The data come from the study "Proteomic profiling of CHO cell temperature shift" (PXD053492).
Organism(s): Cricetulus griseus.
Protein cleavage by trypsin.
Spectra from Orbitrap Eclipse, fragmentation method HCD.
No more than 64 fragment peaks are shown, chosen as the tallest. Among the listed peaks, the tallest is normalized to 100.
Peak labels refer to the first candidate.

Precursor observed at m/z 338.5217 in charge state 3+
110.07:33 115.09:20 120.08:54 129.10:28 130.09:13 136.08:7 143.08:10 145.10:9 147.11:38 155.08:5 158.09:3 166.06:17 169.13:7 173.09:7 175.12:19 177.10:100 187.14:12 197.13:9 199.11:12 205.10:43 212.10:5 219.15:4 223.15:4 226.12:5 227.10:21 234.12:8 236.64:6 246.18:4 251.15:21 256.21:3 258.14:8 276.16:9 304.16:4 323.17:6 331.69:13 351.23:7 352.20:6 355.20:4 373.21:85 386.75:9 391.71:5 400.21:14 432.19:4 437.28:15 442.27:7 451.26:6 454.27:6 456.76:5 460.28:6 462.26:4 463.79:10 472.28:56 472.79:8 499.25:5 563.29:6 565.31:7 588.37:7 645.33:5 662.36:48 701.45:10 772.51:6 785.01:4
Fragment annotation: 175.12 y1 | 451.26 y3 | 565.31 y4 | 662.36 y5 | 331.69 y5^2+ | 400.21 y6^2+ | 456.76 y7^2+ | 352.20 b3 | 563.29 b5 | 158.09 y1-NH3 | 645.33 y5-NH3 | 323.17 y5-NH3^2+ | 391.71 y6-NH3^2+ | 197.13 b2-H2O | 187.14 a2 | 110.07 immonium H | 136.08 immonium Y
Proposed peptide: TIHPNLYR, high, 99%
Chemical formula: C46H72N14O12
Monoisotopic mass: 1012.5454 Da
Mass error: -2.1 ppm
Backbone bonds with an ion: 6 of 7
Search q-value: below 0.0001
Measured neutral mass: 1012.543 Da
Residues whose order the peaks leave open: L6-Y7